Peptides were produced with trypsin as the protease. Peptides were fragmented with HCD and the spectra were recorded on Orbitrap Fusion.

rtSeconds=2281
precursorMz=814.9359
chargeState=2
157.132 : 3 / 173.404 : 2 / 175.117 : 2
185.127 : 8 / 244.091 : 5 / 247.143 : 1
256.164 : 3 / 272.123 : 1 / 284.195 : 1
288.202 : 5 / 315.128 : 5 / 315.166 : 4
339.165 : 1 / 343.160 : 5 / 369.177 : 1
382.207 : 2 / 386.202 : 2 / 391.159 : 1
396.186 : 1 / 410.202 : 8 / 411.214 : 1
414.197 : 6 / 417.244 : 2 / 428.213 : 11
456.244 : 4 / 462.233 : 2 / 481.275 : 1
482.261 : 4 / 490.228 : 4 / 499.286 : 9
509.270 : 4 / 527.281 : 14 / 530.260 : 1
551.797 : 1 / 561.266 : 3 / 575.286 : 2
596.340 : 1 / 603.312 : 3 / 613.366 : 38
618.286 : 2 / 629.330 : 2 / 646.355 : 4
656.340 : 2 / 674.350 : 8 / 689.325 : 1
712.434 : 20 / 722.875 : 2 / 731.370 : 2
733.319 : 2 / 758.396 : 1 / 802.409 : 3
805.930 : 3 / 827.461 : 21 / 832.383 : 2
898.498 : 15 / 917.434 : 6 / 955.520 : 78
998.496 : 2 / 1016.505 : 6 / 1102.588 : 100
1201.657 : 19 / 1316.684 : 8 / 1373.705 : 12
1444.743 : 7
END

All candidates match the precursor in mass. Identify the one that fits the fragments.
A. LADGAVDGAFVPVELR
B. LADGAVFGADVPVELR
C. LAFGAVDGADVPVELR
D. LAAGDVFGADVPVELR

Option: D; peptide: LAAGDVFGADVPVELR. Matched fragment ions of the b and y series: 16 for A, 22 for B, 17 for C and 25 for D.

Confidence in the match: 99%
Peak identities: y1 (175.12), y2 (288.20), y3 (417.24), y5 (613.37), y6 (712.43), y7 (827.46), y8 (898.50), y9 (955.52), y10 (1102.59), y10^2+ (551.80), y11 (1201.66), y12 (1316.68), y13 (1373.71), y14 (1444.74), y14^2+ (722.88), y15^2+ (758.40), b2 (185.13), b3 (256.16), b5 (428.21), b6 (527.28), b7 (674.35), b8 (731.37), b9 (802.41), b10 (917.43), b11 (1016.51), y4-NH3 (499.29), y5-NH3 (596.34), b5-H2O (410.20), b6-H2O (509.27), b7-H2O (656.34), b11-H2O (998.50), a2 (157.13), a7 (646.36), p-H2O^2+ (805.93), int(AGD) (244.09), int(VF) (247.14), int(GDV) (272.12), int(AAGD) (315.13), int(AGDV) (343.16), int(FGAD) (391.16)